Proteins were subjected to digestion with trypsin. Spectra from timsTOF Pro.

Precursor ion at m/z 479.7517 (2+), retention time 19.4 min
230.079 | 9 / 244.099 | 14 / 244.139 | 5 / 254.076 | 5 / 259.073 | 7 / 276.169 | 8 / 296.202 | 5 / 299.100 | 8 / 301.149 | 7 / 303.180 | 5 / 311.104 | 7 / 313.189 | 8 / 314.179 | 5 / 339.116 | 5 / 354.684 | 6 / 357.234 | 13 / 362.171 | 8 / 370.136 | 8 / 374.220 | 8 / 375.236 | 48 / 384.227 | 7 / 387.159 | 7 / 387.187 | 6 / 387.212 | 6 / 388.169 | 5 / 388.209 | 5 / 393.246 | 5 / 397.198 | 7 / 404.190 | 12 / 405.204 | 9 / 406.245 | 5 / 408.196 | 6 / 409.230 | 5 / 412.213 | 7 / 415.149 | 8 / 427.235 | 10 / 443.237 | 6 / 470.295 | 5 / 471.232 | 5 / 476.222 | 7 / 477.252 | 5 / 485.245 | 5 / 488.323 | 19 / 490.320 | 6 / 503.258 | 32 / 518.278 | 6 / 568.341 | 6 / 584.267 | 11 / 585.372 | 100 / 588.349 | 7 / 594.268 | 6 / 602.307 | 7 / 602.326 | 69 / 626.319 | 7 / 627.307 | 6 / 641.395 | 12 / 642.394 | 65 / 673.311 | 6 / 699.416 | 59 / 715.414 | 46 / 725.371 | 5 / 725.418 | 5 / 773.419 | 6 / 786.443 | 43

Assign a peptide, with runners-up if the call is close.
GDSGGPLVTR, 0.99

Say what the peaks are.
585.37 y5
642.39 y6
699.42 y7
375.24 y3
786.44 y8
488.32 y4
584.27 b7
313.19 y6-NH3^2+
299.10 b4-H2O
276.17 y2
568.34 y5-NH3
471.23 prec-NH3^2+